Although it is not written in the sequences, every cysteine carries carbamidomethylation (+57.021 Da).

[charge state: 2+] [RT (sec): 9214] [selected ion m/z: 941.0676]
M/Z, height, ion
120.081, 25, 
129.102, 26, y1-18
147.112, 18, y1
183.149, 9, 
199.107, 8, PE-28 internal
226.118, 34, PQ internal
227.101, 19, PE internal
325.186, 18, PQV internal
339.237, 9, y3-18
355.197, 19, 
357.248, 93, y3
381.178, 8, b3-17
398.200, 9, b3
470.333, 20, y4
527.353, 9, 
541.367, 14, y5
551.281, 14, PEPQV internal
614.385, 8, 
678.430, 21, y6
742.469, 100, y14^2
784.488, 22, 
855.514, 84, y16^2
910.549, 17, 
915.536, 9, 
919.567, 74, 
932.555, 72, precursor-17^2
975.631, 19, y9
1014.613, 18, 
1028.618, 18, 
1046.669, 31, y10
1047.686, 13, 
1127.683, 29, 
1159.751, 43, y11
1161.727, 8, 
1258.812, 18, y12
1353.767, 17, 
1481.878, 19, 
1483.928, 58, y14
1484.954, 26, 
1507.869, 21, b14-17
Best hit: [Carbamyl]-KPEPQVLAALLHALPLK (high, 95%)
PTMs: carbamylation on the N-terminus; Molecular formula: C88H149N23O22; Precursor error: -2.2 ppm; Share of listed intensity explained: 69%; Protein: Importin-4 (IPO4, Q8TEX9); Residues: 976-992; Organism: Homo sapiens; Measured neutral mass: 1880.121 Da

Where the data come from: The analysed material came from Homo sapiens. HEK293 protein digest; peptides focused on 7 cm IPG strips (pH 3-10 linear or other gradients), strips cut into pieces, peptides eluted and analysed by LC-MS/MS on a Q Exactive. Experimental condition: run type: fraction series; strain: HEK293; material: cells; dose: 1 mg peptide; fraction: 06. Digestion enzyme: trypsin. The peptide ions were fragmented by HCD.